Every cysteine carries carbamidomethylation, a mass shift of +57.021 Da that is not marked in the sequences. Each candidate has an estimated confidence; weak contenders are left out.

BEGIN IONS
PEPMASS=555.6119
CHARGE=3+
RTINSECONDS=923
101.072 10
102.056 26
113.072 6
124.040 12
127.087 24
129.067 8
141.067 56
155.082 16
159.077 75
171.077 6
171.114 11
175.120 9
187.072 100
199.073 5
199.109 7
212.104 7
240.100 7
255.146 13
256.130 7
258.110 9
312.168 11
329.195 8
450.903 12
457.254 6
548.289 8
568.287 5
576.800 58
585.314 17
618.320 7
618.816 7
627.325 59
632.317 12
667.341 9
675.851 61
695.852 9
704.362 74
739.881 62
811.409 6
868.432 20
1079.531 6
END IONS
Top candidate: GEAGPTGARGPEGAQGPR 0.99
PTMs: none
Calculated mass: 1663.8026 Da
Mass error: +6.7 ppm
Share of listed intensity explained: 86%
Bond coverage: 12 of 17
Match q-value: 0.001
Protein: Collagen alpha-1(II) chain (COL2A1, P02458)
Protein's organism: Homo sapiens
Stretches of unproven order: G1-E2, A8-R9, P11-E12, G13-A14, G16-P17
Ion assignments:
  187.07 b2
  159.08 a2
  704.36 y15²⁺
  739.88 y16²⁺
  675.85 y14²⁺
  627.33 y13²⁺
  576.80 y12²⁺
  102.06 E immonium
  127.09 GP-CO internal
  868.43 y9
  585.31 y6
  155.08 GP internal
  255.15 y2-NH3
  312.17 y3-NH3
  171.11 PT-CO internal
  101.07 Q immonium
  175.12 y1
  695.85 y15-NH3²⁺
  667.34 y14-NH3²⁺
  258.11 b3
  548.29 y11²⁺
  129.07 AG internal
  329.20 y3
  240.10 b3-H2O
  618.82 y13-NH3²⁺
  199.11 PT internal
  256.13 GPT internal
  618.32 y13-H2O²⁺
  457.25 y4
  811.41 y8
  568.29 y6-NH3

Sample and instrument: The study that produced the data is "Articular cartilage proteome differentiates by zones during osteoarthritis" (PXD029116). The sample was sourced from Homo sapiens. Experimental condition: material: articular cartilage; extract: superficial zone. The protein sample was treated with trypsin for digestion. Instrument: Q Exactive.